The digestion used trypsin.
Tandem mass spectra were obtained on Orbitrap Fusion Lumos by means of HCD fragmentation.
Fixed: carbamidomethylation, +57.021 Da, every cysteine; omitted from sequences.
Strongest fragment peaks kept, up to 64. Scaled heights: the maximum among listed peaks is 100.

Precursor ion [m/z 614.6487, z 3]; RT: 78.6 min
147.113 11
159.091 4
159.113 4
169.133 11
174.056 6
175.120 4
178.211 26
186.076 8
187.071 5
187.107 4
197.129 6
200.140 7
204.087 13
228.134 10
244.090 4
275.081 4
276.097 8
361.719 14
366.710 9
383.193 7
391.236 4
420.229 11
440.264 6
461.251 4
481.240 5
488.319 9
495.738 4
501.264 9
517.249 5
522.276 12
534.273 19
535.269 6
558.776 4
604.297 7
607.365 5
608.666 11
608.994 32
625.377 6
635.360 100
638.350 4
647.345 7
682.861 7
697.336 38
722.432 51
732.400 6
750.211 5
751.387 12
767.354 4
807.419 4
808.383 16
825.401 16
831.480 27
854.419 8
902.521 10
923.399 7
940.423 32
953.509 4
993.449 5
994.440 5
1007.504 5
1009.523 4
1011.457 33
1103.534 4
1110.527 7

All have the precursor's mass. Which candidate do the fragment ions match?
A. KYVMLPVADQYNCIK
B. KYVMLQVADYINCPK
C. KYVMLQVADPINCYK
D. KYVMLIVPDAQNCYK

KYVMLPVADQYNCIK, labeled A. Matched b and y ions by option: 15 for A, 5 for B, 6 for C and 5 for D.

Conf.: very high
Interpreted peaks:
mz,ion
635.360,b5
697.336,y5
1011.457,y8
940.423,y7
831.480,b7
534.273,y4
825.401,y6
522.276,b4
420.229,y3
147.113,y1
169.133,internal PV-CO
902.521,b8
366.710,b6²⁺
604.297,y10²⁺
383.193,internal PVAD
923.399,y7-NH3
1110.527,y9
197.129,internal PV
994.440,y8-NH3
187.071,internal AD
517.249,y4-NH3
993.449,y8-H2O
607.365,a5
391.236,b3
275.081,internal NC